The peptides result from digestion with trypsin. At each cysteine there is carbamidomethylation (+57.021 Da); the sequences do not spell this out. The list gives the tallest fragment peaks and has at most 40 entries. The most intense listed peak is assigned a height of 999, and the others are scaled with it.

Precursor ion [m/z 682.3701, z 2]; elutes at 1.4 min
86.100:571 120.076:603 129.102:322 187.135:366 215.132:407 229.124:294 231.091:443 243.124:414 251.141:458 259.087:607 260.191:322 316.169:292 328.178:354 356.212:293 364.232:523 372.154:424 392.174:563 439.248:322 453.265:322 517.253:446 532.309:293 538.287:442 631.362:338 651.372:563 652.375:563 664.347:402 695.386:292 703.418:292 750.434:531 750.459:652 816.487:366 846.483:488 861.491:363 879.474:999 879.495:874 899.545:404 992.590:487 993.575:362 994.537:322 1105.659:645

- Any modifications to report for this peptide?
  Modifications to report: none.

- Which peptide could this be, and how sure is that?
  1. EELLEVIDYLK - very high, 99%

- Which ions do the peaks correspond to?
    129.102 y1-H2O
  231.091 a2
  259.087 b2
  260.191 y2
  356.212 internal-ELL
  392.174 internal-IDY
  538.287 y4
  651.372 y5
  695.386 b6-H2O
  750.434 y6
  861.491 y7-H2O
  879.474 y7
  992.590 y8
  1105.659 y9

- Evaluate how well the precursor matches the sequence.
  The computed m/z is 682.3714; the error is therefore -1.9 ppm.

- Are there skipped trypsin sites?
  There are none.

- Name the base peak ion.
  Peak m/z 879.474 -> y7: the last 7 residues (EVIDYLK), charge 1+.

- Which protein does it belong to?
  Cell division protein FstH (BB413_02700, A0A2A6XEN4, Helicobacter pylori), residues 172 to 182; the same sequence is also encoded elsewhere (other genes: 36).